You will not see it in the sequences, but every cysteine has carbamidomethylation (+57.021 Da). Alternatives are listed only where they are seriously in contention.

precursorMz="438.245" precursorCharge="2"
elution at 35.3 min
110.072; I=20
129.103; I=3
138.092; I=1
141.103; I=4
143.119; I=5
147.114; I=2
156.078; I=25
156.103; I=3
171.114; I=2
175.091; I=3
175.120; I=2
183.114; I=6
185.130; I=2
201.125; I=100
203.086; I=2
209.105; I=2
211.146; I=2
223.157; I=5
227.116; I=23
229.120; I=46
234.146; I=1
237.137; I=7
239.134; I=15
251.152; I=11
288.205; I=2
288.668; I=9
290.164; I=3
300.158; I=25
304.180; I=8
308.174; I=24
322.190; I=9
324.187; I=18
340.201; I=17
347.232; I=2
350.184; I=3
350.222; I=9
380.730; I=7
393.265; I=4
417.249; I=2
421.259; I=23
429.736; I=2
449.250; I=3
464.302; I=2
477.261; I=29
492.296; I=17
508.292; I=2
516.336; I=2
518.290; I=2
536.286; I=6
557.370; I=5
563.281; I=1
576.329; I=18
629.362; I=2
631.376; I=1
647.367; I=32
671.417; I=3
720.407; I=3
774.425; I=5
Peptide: DLAVHIAH
Estimated confidence: confident, 99%
Intensity explained: 84%
Backbone bonds with an ion: 7 of 7
Source protein: Alanyl-tRNA editing protein Aarsd1 (AARSD1, Q9BTE6)
Organism: Homo sapiens
Residues the ladder does not order: none
Peak annotations: a2 at 201.125 | b2 at 229.120 | y6 at 647.367 | y4 at 477.261 | y1 at 156.078 | b3 at 300.158 | internal-AVH at 308.174 | internal-LAVH at 421.259 | y2 at 227.116 | H immonium at 110.072 | y6^2 at 324.187 | y5 at 576.329 | y3 at 340.201 | y4^2 at 239.134 | internal-HI at 251.152 | y3-H2O at 322.190 | y5^2 at 288.668 | internal-VHI at 350.222 | y7^2 at 380.730 | internal-VH at 237.137 | b5 at 536.286 | internal-HI-CO at 223.157 | internal-AV-CO at 143.119 | b7 at 720.407 | internal-LA at 185.130 | y2-H2O at 209.105 | internal-AV at 171.114 | a5 at 508.292

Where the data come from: The sample comes from Homo sapiens. Acquired with HCD fragmentation.